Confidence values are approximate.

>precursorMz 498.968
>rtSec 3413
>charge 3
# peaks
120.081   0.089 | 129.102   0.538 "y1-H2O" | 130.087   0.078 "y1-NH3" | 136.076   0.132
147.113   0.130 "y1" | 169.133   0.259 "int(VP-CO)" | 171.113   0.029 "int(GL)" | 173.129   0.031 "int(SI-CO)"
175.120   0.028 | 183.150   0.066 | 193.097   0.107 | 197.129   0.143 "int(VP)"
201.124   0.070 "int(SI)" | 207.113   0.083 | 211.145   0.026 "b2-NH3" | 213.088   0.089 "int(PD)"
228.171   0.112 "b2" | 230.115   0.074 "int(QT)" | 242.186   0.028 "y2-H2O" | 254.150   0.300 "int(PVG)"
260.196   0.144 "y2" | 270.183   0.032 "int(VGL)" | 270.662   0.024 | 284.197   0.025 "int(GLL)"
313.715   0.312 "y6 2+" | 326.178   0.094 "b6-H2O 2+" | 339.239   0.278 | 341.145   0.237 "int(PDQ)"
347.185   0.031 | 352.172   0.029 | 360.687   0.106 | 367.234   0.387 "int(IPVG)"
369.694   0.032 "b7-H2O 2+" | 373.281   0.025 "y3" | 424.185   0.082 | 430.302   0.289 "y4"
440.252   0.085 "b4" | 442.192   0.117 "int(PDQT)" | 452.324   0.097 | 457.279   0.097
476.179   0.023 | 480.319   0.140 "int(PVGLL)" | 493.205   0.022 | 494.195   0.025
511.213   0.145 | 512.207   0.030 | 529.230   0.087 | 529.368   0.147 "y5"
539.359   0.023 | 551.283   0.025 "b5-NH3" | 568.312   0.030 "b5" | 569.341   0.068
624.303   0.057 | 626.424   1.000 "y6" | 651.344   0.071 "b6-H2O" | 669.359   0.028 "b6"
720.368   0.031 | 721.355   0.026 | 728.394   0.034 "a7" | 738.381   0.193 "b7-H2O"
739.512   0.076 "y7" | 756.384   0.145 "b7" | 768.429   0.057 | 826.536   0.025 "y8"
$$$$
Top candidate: KVPDQTSIPVGLLK - confident
Modified residues: none | Elemental formula: C68H119N17O20 | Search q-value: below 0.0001 | Order not fixed by the main ion series: K1-V2, P3-D4

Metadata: The specimen is from Dreissena polymorpha. The protease used was trypsin. Mass spectrometer used: Q Exactive.